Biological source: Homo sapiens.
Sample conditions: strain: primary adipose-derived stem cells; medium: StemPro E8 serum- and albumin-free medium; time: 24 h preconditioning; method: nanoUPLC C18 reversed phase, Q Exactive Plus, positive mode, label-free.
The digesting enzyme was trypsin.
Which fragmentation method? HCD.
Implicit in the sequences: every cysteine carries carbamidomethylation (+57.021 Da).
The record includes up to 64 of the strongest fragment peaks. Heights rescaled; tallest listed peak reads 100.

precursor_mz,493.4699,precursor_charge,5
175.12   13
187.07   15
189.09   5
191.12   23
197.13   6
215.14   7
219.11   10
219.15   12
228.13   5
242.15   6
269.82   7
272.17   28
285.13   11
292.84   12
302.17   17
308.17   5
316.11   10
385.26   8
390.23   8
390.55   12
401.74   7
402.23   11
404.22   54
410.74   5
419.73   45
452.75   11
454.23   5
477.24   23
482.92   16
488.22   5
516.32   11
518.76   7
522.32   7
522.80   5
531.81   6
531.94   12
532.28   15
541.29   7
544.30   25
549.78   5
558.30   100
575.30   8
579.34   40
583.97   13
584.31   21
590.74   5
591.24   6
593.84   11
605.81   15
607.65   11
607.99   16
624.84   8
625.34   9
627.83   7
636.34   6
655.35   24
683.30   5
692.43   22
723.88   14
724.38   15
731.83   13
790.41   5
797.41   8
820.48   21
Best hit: HRPRPYPPNVGEEIQIGHIPR with an M+1 precursor, probable, 90%
Elemental formula: C110H172N36O29
Protein: Fibronectin (FN1, P02751)
Residues: 2162-2182
Taxon: Homo sapiens
Order not shown by the fragments: H1-Y6, P8-N9, E13-I14
Fragment assignments: y1+ at 175.12, internal GE at 187.07, internal IQ at 242.15, b6+++ at 269.82, y2+ at 272.17, b7+++ at 302.17, internal IGH at 308.17, internal GEE at 316.11, y3+ at 385.26, y7-NH3++ at 402.23, b6++ at 404.22, y7++ at 410.74, b7++ at 452.75, y4+ at 522.32, y9-H2O++ at 522.80, y9++ at 531.81, b9-NH3++ at 549.78, b9++ at 558.30, y5+ at 579.34, y11++ at 624.84, y11++ M+1 at 625.34, b11-NH3++ at 627.83, b11++ at 636.34, y6+ at 692.43, b6-NH3+ at 790.41, y7+ at 820.48